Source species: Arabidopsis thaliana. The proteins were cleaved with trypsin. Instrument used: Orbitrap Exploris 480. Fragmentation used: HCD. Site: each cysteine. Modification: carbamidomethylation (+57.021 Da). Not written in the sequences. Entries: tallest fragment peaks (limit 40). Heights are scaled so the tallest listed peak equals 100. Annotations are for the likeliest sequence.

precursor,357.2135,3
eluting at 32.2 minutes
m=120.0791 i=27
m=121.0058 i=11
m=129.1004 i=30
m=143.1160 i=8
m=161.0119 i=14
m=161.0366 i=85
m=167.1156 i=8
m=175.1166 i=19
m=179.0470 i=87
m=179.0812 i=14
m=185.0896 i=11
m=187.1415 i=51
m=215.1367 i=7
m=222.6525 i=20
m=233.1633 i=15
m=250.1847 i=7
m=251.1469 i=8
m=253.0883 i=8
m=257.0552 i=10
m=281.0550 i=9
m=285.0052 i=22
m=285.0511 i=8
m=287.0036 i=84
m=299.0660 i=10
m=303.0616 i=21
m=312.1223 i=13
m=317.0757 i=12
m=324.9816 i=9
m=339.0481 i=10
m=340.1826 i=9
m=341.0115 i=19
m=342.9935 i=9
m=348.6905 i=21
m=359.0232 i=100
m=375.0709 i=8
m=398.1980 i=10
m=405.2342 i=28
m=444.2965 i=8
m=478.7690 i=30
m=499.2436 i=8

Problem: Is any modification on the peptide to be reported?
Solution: No, none.

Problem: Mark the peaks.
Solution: 175.1166 [y(1) +R] | 444.2965 [y(3) +IR] | 222.6525 [y(3) 2+] | 348.6905 [y(5) 2+ +HD] | 405.2342 [y(6) 2+ +L] | 478.7690 [y(7) 2+ +F] | 340.1826 [y(5)-NH3 2+] | 233.1633 [a(2)] | 120.0791 [imm(F)]

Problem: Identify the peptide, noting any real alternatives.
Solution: LFLHDIRR - confident

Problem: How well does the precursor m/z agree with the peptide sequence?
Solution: The deviation from the calculated m/z of 357.2137 is -0.5 ppm.